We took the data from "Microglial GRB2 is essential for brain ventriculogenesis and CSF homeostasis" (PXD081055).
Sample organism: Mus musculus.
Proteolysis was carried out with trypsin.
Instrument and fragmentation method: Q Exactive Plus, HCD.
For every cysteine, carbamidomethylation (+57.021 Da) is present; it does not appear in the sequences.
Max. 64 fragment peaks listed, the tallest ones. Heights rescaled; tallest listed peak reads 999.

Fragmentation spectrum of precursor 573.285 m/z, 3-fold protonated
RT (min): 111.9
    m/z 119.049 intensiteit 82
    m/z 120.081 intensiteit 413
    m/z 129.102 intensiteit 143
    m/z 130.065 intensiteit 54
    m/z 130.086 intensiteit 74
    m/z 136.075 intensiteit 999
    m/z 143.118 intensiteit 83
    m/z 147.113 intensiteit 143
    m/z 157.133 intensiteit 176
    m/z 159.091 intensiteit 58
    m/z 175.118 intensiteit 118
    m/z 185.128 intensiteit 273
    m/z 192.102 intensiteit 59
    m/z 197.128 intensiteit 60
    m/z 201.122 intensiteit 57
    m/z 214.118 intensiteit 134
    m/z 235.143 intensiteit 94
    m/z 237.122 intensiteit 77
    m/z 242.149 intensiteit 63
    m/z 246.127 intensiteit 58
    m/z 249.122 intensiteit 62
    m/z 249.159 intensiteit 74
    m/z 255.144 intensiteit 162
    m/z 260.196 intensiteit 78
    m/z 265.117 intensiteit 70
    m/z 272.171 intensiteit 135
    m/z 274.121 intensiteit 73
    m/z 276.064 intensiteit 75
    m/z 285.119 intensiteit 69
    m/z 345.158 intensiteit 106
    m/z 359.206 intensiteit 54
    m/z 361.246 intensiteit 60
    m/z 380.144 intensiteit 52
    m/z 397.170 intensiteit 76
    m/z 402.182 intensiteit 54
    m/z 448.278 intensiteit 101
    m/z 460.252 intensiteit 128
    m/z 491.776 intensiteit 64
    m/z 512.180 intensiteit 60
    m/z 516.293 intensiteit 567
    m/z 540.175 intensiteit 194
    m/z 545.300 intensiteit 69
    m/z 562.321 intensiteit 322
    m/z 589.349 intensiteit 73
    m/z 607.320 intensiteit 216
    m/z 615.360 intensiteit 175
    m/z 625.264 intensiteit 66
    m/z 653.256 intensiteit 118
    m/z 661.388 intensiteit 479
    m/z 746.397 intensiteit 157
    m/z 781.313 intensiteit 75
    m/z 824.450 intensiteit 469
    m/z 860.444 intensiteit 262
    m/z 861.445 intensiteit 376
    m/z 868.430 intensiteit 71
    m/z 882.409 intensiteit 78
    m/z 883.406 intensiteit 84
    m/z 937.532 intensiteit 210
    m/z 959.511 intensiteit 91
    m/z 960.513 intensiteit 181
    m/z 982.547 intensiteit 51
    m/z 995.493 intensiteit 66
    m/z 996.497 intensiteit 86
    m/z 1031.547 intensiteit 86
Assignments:
- y1 +K, 147.113
- y2 +L, 260.196
- y3 +T, 361.246
- y4 +S, 448.278
- y5 +N, 562.321
- y6 +V, 661.388
- y7 +Y, 824.450
- y8 +L, 937.532
- b2 +YT, 265.117
- b3 +D, 380.144
- b4 +C, 540.175
- b5 +L, 653.256
- b6 +Q, 781.313
- y1-H2O, 129.102
- y1-NH3, 130.086
- y5-NH3, 545.300
- a2, 237.122
- a4, 512.180
- a5, 625.264
- int. CLQ, 402.182
- Imm-Y, 136.075
Top candidate: YTDCLQLYVNSTLK, probability 0.99
Molecular formula: C76H120N18O25S; Monoisotopic mass: 1716.8393 Da; Intensity explained: 42%; Cleavages seen: 12 of 13; Protein's organism: Mus musculus; Precursor neutral mass: 1716.833 Da